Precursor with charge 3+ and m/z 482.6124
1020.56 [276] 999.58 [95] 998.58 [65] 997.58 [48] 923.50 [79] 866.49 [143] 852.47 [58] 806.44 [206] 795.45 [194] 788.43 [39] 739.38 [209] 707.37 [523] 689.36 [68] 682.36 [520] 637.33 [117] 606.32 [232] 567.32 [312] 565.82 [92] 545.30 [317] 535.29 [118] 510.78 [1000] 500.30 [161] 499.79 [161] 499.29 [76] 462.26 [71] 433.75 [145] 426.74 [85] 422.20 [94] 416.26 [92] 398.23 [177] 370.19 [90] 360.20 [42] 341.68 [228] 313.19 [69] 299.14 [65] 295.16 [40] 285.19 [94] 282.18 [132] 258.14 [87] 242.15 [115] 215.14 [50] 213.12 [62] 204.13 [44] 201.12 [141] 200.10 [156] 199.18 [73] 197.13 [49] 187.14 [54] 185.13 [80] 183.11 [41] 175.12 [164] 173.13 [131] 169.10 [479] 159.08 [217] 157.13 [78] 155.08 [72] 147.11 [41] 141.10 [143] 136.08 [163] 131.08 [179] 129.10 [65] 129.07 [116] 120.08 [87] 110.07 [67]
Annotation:
175.12 → y1
416.26 → y3
545.30 → y4
739.38 → y5
370.19 → y5^2
852.47 → y6
426.74 → y6^2
923.50 → y7
462.26 → y7^2
1020.56 → y8
510.78 → y8^2
567.32 → y9^2
129.07 → b2
200.10 → b3
313.19 → b4
285.19 → a4
242.15 → internal-GAL
282.18 → internal-LPA
110.07 → imm. H
Best match: AGALLPAIH[Carbamidomethyl]EQLR 0.55 / none of these 0.45

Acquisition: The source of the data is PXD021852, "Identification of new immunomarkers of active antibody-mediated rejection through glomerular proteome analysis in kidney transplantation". Species: Homo sapiens. Recorded for this sample: material: laser-microdissected glomeruli from FFPE kidney allograft biopsy. Digestion was done with trypsin. Analysis was carried out on Orbitrap Fusion Lumos.